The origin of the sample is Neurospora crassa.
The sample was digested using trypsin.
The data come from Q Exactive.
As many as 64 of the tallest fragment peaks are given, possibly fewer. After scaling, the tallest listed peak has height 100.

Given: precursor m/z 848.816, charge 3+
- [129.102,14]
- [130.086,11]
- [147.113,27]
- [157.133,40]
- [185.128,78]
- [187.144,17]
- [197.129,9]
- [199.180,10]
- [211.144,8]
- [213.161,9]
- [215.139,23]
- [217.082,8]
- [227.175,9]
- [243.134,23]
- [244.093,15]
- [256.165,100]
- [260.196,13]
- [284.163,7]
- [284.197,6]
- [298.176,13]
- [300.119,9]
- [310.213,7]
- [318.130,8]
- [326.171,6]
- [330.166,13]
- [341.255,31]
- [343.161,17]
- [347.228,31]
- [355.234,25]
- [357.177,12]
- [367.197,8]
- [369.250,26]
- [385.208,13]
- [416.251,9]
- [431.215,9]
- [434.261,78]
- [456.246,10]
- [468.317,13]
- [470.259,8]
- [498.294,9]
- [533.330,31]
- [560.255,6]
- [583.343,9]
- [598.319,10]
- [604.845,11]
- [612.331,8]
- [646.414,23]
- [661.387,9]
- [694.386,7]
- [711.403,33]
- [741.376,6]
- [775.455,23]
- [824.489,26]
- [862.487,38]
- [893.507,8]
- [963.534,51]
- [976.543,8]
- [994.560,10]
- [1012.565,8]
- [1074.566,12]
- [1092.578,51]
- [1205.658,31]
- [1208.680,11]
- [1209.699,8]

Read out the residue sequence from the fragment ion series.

From precursor m/z 848.816 and charge 3+, the neutral mass comes to 2543.426 Da.

The y series goes from the C-terminus, and its starting value is water plus a proton (19.018):
y1 147.113: +128.095 = K
y2 260.196: +113.083 = L/I
y3 347.228: +87.032 = S
y4 434.261: +87.033 = S
y5 533.330: +99.069 = V
y6 646.414: +113.084 = L/I
y7 775.455: +129.041 = E
y8 862.487: +87.032 = S
y9 963.534: +101.047 = T
y10 1092.578: +129.044 = E
y11 1205.658: +113.080 = L/I
Last y ion to MH+: 1338.78 = an unassigned stretch

The b ladder begins at 1.007 (a proton) and is read from the N-terminus:
b2 185.128: +184.121 = a gap (could be A + L/I, in either order)
b3 256.165: +71.037 = A
b4 369.250: +113.085 = L/I
b5 468.317: +99.067 = V
b6 583.343: +115.026 = D
b7 711.403: +128.060 = Q
b8 824.489: +113.086 = L/I
b10 1012.565: +188.076 = a gap (could be G + M, or S + T, in either order)

Joining the ladders at b 1012.565 and y 1205.658: 327.22 = an unassigned stretch

What the steps support is <184.121>ALVDQL<188.076><327.22>LETSELVSSLK; they leave the rest open. Mass does not tell L from I, so L stands for either.

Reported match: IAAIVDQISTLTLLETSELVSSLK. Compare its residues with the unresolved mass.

IA weighs 184.121, for the gap of 184.121.
ST weighs 188.080, for the gap of 188.076.
LTL weighs 327.216, for the gap of 327.22.
Peptide mass: 2543.431 Da (calculated).

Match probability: 99%
Assignments: 256.165 b3, 434.261 y4, 185.128 b2, 963.534 y9, 1092.578 y10, 157.133 a2, 862.487 y8, 711.403 b7, 347.228 y3, 1205.658 y11, 341.255 a4, 533.330 y5, 147.113 y1, 369.250 b4, 824.489 b8, 355.234 int(AAIV), 646.414 y6, 775.455 y7, 243.134 int(LE), 215.139 int(TL), 343.161 int(VDQ), 187.144 int(TL-CO), 244.093 int(DQ), 129.102 y1-H2O, 330.166 int(SEL), 468.317 b5, 260.196 y2, 357.177 int(DQI), 1074.566 y10-H2O, 130.086 y1-NH3, 1208.680 b12-H2O, 994.560 b10-H2O, 199.180 int(LL-CO), 456.246 int(IVDQ), 227.175 int(LL), 416.251 y4-H2O, 197.129 int(TL-H2O), 300.119 int(ETS-H2O), 431.215 int(LETS), 583.343 b6, 213.161 int(IV), 893.507 b9-H2O, 217.082 int(SE), 1012.565 b10, 318.130 int(ETS), 284.197 int(AIV)